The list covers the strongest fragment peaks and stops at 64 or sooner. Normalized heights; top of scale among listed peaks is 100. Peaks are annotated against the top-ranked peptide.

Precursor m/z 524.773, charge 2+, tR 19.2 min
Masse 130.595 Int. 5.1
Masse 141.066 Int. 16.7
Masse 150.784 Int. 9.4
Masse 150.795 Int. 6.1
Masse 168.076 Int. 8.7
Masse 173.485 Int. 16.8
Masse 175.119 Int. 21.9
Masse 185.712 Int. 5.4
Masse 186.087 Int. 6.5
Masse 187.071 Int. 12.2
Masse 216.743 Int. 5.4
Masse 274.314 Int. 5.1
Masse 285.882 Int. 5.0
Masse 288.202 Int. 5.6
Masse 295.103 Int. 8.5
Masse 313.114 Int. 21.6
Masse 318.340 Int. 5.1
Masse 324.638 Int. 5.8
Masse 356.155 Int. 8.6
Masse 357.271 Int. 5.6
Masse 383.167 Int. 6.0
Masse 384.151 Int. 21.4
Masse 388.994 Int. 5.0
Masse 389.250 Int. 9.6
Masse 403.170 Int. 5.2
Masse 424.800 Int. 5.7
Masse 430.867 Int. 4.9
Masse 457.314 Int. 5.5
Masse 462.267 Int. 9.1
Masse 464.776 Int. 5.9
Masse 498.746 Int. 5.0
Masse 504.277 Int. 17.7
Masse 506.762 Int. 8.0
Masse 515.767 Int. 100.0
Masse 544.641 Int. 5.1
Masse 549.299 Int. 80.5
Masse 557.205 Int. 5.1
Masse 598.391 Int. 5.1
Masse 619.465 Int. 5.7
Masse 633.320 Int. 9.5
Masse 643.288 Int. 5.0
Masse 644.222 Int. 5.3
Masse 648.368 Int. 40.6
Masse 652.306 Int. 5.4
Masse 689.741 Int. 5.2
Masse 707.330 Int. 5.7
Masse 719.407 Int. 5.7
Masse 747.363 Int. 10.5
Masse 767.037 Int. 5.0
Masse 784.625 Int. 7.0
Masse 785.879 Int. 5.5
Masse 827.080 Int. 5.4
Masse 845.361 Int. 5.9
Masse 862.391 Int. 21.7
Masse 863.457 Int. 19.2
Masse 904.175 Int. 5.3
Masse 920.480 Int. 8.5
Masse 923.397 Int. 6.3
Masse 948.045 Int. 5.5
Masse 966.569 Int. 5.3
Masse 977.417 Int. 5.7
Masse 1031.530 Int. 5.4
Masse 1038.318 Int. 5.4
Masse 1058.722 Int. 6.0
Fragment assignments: 175.119 [y_1 +R] | 462.267 [y_4 +STV] | 549.299 [y_5 +S] | 648.368 [y_6 +V] | 719.407 [y_7 +A] | 863.457 [y_9 +SG] | 920.480 [y_10 +G] | 186.087 [b_2 +QG] | 168.076 [b_2-H2O] | 313.114 [b_4-NH3] | 383.167 [b_5-H2O] | 384.151 [b_5-NH3] | 515.767 [precursor-H2O(2+)]
Rank 1: QGSGAVSSTVR (prob. 99%)
Modifications: none
Molecular formula: C41H73N15O17
Theoretical neutral mass: 1047.5309 Da
Share of listed intensity explained: 49%
Bond coverage: 7 of 10
Protein: FACT complex subunit SSRP1 (CHLRE_01g029450v5, A0A2K3E6M5)
Residues: 400-410
Protein's organism: Chlamydomonas reinhardtii

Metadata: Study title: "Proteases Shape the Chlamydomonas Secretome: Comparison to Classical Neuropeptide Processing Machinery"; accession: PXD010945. In terms of species, the sample is from Chlamydomonas reinhardtii. Sample conditions: material: soluble secretome of mating gametes; extract: SDS-PAGE gel slice, tryptic digest. Proteins were proteolysed with trypsin. For these measurements the instrument was Orbitrap Fusion.